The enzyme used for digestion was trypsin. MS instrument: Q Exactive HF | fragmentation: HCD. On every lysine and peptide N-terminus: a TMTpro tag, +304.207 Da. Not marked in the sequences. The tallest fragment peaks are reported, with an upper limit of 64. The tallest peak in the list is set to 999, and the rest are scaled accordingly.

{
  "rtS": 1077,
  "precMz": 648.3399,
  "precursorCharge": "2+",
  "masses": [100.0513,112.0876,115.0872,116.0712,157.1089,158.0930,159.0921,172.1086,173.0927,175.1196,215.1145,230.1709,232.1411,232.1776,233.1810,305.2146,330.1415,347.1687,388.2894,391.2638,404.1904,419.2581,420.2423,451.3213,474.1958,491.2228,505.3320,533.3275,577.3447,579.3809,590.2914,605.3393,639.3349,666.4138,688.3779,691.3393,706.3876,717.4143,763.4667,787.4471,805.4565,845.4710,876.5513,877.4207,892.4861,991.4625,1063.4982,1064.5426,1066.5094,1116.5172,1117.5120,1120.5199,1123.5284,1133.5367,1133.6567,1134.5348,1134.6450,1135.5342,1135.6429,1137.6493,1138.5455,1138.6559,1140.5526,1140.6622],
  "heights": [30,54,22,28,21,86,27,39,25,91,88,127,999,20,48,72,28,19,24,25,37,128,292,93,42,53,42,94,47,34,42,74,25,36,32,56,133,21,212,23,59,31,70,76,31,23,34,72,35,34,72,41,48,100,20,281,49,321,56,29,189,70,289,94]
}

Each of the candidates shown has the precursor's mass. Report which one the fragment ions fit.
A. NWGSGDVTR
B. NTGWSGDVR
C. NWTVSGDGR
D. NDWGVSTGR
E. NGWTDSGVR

NWTVSGDGR, labeled C.

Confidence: 99%
Explained peaks:
y2 232.1411
b3 706.3876
b1 419.2581
y1 175.1196
y2-NH3 215.1145
y1-NH3 158.0930
y8 877.4207
b2 605.3393
intact tag 305.2146
b7 1064.5426
b4 805.4565
y7 691.3393
R-NH3 immonium 112.0876
y5 491.2228
a2 577.3447
y6 590.2914
y5-NH3 474.1958
y4 404.1904
b3-H2O 688.3779
b5 892.4861
y3-NH3 330.1415
W immonium 159.0921
precursor-H2O++ 639.3349
a1 391.2638
b4-H2O 787.4471
y1-H2O 157.1089
y3 347.1687